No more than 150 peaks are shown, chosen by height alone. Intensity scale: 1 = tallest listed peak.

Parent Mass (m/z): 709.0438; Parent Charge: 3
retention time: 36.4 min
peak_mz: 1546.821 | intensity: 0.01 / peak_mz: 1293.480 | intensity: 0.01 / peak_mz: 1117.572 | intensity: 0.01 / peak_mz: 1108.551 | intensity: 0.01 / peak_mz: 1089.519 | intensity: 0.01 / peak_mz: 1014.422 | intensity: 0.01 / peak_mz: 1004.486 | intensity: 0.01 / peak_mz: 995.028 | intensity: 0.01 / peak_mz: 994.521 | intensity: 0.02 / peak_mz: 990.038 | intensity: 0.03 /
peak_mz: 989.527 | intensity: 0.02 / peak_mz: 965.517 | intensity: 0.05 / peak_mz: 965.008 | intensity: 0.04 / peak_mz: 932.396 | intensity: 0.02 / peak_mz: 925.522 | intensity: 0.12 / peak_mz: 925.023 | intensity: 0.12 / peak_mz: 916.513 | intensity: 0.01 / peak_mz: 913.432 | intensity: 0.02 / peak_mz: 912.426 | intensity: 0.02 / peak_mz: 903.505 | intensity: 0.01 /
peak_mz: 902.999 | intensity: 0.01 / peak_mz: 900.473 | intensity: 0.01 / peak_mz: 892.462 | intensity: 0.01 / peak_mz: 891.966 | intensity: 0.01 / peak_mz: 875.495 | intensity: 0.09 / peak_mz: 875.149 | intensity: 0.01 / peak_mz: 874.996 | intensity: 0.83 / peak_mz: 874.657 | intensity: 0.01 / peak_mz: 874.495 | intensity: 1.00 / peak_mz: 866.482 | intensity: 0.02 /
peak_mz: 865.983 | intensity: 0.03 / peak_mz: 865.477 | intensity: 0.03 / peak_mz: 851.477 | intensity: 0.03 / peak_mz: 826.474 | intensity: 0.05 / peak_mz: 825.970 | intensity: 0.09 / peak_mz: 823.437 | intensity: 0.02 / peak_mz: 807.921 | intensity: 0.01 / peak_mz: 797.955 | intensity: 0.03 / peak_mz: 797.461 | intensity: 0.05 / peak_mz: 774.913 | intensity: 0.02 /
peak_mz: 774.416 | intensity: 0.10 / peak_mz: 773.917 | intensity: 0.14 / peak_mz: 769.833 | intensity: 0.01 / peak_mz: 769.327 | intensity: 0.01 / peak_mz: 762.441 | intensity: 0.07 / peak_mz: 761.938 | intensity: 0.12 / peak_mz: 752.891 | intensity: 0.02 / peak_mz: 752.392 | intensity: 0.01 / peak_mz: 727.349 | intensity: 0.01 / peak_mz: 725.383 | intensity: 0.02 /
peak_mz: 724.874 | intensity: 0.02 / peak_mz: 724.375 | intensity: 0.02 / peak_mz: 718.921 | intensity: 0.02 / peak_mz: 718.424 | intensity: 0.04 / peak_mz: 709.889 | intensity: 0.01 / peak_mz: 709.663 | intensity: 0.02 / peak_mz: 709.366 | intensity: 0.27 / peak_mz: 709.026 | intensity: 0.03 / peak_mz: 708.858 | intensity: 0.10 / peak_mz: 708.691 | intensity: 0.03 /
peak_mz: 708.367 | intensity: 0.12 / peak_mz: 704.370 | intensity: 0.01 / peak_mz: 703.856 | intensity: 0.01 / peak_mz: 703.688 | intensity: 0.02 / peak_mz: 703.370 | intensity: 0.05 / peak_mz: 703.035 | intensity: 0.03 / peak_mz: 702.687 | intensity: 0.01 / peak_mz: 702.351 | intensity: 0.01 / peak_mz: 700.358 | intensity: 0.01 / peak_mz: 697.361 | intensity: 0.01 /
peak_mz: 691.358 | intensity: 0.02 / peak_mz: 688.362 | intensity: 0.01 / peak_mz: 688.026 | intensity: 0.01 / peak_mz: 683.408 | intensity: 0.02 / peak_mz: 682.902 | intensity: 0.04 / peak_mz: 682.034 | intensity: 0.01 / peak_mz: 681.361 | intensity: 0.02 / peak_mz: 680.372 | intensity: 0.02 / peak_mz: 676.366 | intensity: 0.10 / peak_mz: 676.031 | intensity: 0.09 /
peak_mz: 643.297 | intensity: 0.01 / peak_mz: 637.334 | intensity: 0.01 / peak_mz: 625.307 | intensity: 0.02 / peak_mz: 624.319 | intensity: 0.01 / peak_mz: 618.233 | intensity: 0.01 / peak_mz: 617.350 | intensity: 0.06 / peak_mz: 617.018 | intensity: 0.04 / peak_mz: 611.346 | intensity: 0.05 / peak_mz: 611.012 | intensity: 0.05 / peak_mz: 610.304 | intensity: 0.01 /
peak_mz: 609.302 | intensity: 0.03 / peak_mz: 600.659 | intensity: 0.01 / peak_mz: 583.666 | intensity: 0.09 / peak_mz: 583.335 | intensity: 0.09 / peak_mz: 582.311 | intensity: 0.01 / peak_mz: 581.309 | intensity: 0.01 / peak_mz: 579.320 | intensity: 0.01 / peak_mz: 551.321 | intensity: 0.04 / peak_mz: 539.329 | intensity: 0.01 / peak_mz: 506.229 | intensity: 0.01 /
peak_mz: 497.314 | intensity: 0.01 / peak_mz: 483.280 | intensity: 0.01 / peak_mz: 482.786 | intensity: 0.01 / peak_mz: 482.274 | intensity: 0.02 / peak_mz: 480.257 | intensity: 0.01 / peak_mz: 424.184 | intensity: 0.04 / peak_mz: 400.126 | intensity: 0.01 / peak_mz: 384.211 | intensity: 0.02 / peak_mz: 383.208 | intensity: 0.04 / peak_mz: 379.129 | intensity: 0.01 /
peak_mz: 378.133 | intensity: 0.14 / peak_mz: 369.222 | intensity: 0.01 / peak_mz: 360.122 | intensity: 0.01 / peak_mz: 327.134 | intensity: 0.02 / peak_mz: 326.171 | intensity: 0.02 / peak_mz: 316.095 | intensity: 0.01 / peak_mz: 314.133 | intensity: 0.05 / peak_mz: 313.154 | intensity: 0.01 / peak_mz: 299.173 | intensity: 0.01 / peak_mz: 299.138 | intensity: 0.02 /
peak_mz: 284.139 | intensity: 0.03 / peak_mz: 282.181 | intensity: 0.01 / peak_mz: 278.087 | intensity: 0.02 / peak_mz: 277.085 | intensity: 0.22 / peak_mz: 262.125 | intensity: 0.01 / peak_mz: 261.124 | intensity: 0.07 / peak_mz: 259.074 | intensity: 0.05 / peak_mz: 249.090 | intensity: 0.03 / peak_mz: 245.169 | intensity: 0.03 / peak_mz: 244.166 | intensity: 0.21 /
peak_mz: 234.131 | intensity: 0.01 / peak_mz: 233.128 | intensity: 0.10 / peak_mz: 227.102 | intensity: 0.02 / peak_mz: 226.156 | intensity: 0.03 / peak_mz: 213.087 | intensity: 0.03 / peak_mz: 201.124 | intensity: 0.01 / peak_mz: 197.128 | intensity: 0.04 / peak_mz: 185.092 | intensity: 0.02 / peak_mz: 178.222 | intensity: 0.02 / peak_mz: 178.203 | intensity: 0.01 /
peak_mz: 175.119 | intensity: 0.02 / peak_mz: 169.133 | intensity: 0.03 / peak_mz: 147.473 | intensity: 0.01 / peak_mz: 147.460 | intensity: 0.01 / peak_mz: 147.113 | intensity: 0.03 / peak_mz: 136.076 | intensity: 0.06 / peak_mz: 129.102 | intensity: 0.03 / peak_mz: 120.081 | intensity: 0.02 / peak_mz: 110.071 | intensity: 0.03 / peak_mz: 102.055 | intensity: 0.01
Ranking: {"M(ox)ETPGASASSLLLPAASRPPR": "99%"}
PTMs: oxidation on M1
Molecular formula: C90H153N27O30S
Explained intensity: 56%
Observed mass: 2124.110 Da
Annotated peaks:
y18^2	874.495
y18^2 13C	874.996
b2	277.085
b3	378.133
y15^2	761.938
y19^2 13C	925.522
y19^2	925.023
y18^3	583.335
y18^3 13C	583.666
y18^2 13C2	875.495
y17^2	825.970
y15^2 13C	762.441
y19^3 13C	617.350
precursor-NH3^3	703.370
b2-H2O	259.074
y17^2 13C	826.474
b3-CH4SO	314.133
y16^2	797.461
y13^2	682.902
y19^3	617.018
y14^2	718.424
y16^2 13C	797.955
y20^2 13C	990.038
precursor-H2O^3	703.035
b2-CH4SO	213.087
y8	851.477
a2	249.090
y18-H2O^2 13C	865.983
y18-H2O^2	865.477
y14^2 13C	718.921
y13^2 13C	683.408
y20^2	989.527
y1	175.119
y18-H2O^2 13C2	866.482
b2 13C	278.087
y3	369.222
int SL	201.124
y19-NH3^2	916.513
y9^2	482.786
y10^2	539.329
int PGAS	313.154
b3-H2O	360.122
E immonium	102.055
int LPA	282.181

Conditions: Sample details: run type: standard; material: synthetic tryptic peptide pool. MS instrument: Orbitrap Fusion ETD | fragmentation: HCD. The peptides are synthetic standards.